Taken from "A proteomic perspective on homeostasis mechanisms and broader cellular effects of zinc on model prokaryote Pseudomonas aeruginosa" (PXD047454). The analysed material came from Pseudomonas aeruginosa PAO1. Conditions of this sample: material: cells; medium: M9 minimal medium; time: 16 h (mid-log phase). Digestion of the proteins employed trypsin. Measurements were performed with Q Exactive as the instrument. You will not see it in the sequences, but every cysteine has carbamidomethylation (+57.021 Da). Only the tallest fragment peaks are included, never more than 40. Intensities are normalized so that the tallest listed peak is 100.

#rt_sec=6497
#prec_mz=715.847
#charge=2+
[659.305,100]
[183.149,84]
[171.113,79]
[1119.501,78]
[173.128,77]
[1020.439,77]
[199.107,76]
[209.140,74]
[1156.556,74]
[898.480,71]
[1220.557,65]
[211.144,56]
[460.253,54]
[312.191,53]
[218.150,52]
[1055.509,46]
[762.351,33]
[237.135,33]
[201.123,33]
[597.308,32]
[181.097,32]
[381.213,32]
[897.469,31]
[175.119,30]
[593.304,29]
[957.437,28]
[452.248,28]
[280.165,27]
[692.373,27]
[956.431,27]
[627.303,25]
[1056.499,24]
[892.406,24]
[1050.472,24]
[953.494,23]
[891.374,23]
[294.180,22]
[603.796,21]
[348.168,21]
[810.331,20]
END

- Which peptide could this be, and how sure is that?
  * LPTVEEYM[+15.9949]AYAK - 99%

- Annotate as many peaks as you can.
  y(2) (218.15) | y(3) (381.21) | y(4) (452.25) | y(6) (762.35) | y(8) (1020.44) | y(9) (1119.50) | y(10) (1220.56) | y(11)^2 (659.31) | b(2) (211.14) | b(3) (312.19) | b(9) (1050.47) | y(2)-17 (201.12) | y(8)-64 (956.43) | y(9)-64 (1055.51) | y(10)-64 (1156.56) | y(11)-64^2 (627.30) | b(3)-18 (294.18) | a(2) (183.15) | int(PT-28) (171.11) | int(PT-18) (181.10) | int(PT) (199.11) | y(8)-64 13C (957.44)

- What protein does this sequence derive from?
  Aconitate hydratase B (acnB, Q9I2V5), residues 823 to 834.